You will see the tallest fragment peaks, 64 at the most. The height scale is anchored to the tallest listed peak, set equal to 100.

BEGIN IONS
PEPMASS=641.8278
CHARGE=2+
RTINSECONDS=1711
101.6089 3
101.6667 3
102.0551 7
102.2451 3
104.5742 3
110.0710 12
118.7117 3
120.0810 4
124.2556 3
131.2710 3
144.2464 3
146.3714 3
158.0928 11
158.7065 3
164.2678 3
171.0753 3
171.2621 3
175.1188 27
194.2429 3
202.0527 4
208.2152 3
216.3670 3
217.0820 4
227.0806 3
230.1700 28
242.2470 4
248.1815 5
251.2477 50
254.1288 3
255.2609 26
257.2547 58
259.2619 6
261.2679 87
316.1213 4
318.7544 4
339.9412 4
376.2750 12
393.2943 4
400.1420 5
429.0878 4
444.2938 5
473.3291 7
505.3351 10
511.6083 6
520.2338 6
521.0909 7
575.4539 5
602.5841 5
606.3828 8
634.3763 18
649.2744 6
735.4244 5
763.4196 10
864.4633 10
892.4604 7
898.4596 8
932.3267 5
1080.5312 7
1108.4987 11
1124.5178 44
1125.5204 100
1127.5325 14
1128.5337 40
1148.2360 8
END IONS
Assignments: {"175.1188": "y1+ +R", "520.2338": "y4+ +ESE", "649.2744": "y5+ +E", "505.3351": "b2+ +K[TMT6plex]F", "634.3763": "b3+ +E", "763.4196": "b4+ +E", "892.4604": "b5+ +E", "158.0928": "y1-NH3+", "606.3828": "a3+", "735.4244": "a4+", "864.4633": "a5+", "102.0551": "imm. E", "120.0810": "imm. F", "230.1700": "intact tag"}
Potential peptides:
1. K[TMT6plex]FEEESER (prob. 65%)

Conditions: The origin of the sample is Mytilus galloprovincialis. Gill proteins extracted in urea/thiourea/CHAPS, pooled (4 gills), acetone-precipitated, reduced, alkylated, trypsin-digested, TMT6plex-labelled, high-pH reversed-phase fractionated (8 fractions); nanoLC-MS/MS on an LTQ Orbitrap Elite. Conditions of this sample: run type: fraction series; material: gills; mixed conditions: control, solvent control (acetone) and TDCPP 10 µg/L at 7 and 28 days; extract: high pH reversed-phase peptide fraction; fraction: fraction 1. Proteins were digested with trypsin. Analysis was carried out on LTQ Orbitrap Elite.